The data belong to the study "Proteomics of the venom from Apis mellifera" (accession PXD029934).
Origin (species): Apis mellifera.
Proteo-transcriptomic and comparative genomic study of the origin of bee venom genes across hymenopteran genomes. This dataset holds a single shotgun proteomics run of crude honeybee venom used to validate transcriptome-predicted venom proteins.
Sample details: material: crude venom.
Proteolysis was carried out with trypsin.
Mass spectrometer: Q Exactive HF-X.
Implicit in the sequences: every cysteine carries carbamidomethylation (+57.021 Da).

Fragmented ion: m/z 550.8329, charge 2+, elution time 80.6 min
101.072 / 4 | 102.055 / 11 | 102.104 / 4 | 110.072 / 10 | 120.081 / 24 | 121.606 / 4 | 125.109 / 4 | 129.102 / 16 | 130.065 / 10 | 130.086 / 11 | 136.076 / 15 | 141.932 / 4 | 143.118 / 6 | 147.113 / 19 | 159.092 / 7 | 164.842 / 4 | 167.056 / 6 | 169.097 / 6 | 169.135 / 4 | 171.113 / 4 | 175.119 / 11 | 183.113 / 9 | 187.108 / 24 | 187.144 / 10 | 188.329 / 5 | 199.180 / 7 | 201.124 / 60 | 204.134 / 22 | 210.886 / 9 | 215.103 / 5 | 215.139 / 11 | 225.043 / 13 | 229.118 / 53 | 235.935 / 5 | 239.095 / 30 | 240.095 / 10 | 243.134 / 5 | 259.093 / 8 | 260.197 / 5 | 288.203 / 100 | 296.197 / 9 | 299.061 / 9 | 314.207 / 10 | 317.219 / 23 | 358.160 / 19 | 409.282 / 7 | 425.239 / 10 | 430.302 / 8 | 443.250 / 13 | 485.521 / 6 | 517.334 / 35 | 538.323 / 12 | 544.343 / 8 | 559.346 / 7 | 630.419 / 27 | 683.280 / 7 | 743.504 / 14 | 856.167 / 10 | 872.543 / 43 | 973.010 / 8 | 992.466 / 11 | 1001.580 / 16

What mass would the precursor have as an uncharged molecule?
With 1.00728 as the proton mass, (m/z − 1.00728) × 2 = 1099.651 Da.

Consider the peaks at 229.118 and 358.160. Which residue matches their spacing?
The peaks are 129.042 apart, matching glutamate (E) with residue mass 129.043.

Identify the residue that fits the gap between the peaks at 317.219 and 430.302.
The peaks are 113.083 apart, matching leucine or isoleucine (L/I) with residue mass 113.084.

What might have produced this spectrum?
VEELISIIGK [99%]

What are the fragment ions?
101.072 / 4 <?> | 102.055 / 11 <Imm-E> | 102.104 / 4 <?> | 110.072 / 10 <?> | 120.081 / 24 <?> | 121.606 / 4 <?> | 125.109 / 4 <?> | 129.102 / 16 <y1-H2O> | 130.065 / 10 <?> | 130.086 / 11 <y1-NH3> | 136.076 / 15 <?> | 141.932 / 4 <?> | 143.118 / 6 <IG-CO internal> | 147.113 / 19 <y1> | 159.092 / 7 <?> | 164.842 / 4 <?> | 167.056 / 6 <?> | 169.097 / 6 <?> | 169.135 / 4 <?> | 171.113 / 4 <IG internal> | 175.119 / 11 <?> | 183.113 / 9 <?> | 187.108 / 24 <y2-NH3> | 187.144 / 10 <?> | 188.329 / 5 <?> | 199.180 / 7 <?> | 201.124 / 60 <a2> | 204.134 / 22 <y2> | 210.886 / 9 <?> | 215.103 / 5 <?> | 215.139 / 11 <EL-CO internal> | 225.043 / 13 <?> | 229.118 / 53 <b2> | 235.935 / 5 <?> | 239.095 / 30 <?> | 240.095 / 10 <?> | 243.134 / 5 <EL internal> | 259.093 / 8 <EE internal> | 260.197 / 5 <?> | 288.203 / 100 <?> | 296.197 / 9 <LIS-H2O internal> | 299.061 / 9 <?> | 314.207 / 10 <LIS internal> | 317.219 / 23 <y3> | 358.160 / 19 <b3> | 409.282 / 7 <?> | 425.239 / 10 <?> | 430.302 / 8 <y4> | 443.250 / 13 <ELIS internal> | 485.521 / 6 <?> | 517.334 / 35 <y5> | 538.323 / 12 <?> | 544.343 / 8 <?> | 559.346 / 7 <?> | 630.419 / 27 <y6> | 683.280 / 7 <?> | 743.504 / 14 <y7> | 856.167 / 10 <?> | 872.543 / 43 <y8> | 973.010 / 8 <?> | 992.466 / 11 <?> | 1001.580 / 16 <y9>